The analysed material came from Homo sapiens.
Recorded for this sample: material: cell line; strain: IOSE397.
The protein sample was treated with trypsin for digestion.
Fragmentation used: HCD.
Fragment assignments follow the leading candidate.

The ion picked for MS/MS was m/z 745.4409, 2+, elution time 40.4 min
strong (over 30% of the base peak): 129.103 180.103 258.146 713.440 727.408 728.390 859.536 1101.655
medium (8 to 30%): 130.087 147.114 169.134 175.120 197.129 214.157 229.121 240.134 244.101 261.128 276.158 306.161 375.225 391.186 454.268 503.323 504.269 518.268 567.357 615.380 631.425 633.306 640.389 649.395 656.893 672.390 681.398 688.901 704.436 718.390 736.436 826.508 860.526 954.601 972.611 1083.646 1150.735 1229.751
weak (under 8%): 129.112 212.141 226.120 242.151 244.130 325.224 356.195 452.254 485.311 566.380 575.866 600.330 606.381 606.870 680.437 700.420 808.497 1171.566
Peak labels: 129.103 [y1-H2O], 130.087 [y1-NH3], 147.114 [y1], 197.129 [b2-CH4SO], 229.121 [int. LD], 244.130 [int. DK], 258.146 [y2-H2O], 261.128 [b2], 276.158 [y2], 325.224 [b3-CH4SO], 375.225 [y3], 454.268 [b4-CH4SO], 485.311 [y4-H2O], 503.323 [y4], 518.268 [b4], 567.357 [b5-CH4SO], 606.381 [y10-H2O++], 606.870 [y10-NH3++], 615.380 [y10++], 631.425 [y5], 672.390 [b11++], 680.437 [b6-CH4SO], 688.901 [y11++], 713.440 [precursor-CH4SO++], 727.408 [b6-NH3], 736.436 [precursor-H2O++], 859.536 [y7], 954.601 [y8-H2O], 972.611 [y8], 1083.646 [y9-H2O], 1101.655 [y9], 1229.751 [y10]
Hits:
#1 LM(ox)KEILDKKVEK (confidence 99%)
Modified residues: oxidation on M2
Theoretical neutral mass: 1488.8586 Da
Intensity explained: 63%
Cleavages seen: 10 of 11
Observed mass: 1488.867 Da